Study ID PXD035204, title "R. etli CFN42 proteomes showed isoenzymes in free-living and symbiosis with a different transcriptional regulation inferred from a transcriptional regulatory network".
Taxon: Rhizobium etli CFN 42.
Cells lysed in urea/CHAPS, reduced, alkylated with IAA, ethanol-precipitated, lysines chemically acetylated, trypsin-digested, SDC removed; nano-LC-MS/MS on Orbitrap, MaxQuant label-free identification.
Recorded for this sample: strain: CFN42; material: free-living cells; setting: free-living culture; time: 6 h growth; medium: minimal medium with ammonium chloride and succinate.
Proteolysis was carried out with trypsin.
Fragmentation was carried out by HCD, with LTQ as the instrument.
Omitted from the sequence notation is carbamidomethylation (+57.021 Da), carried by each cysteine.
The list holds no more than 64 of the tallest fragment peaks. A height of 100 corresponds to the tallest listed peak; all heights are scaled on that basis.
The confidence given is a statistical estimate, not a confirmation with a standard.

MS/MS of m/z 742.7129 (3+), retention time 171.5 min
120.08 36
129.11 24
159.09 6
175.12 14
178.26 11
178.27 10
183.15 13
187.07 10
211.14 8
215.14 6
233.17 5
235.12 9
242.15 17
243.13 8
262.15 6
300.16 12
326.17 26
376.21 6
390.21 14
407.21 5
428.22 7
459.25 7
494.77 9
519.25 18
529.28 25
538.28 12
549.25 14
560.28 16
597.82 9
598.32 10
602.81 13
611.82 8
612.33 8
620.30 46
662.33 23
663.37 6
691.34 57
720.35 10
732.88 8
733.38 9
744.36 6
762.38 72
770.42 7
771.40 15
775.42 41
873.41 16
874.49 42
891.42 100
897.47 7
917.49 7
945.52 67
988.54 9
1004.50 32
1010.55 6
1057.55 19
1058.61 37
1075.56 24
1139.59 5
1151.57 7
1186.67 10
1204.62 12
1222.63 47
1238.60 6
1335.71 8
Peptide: PLDPHPLFASFIEAATEQSR
Confidence: 99%
Mods: none | Formula: C101H152N26O31 | Precursor error: +2.3 ppm | Matched intensity: 66% | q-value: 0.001 | Protein's organism: Rhizobium etli | Observed mass: 2225.117 Da
Ions assigned: 120.08 is immonium F, 175.12 is y1, 183.15 is a2, 211.14 is b2, 215.14 is IE-CO internal, 235.12 is PH internal, 243.13 is IE internal, 262.15 is y2, 326.17 is b3, 390.21 is y3, 459.25 is b8++, 494.77 is b9++, 519.25 is y4, 529.28 is b10-H2O++, 538.28 is b10++, 560.28 is b5, 602.81 is b11-H2O++, 611.82 is b11++, 612.33 is b11++ iso1, 620.30 is y5, 663.37 is PHPLFA internal, 691.34 is y6, 720.35 is y13-NH3++, 732.88 is b13++, 733.38 is b13++ iso1, 744.36 is y7-H2O, 762.38 is y7, 770.42 is b7, 873.41 is y8-H2O, 891.42 is y8, 917.49 is b8, 988.54 is b9, 1004.50 is y9, 1057.55 is b10-H2O, 1075.56 is b10, 1151.57 is y10, 1204.62 is b11-H2O, 1222.63 is b11, 1238.60 is y11, 1335.71 is b12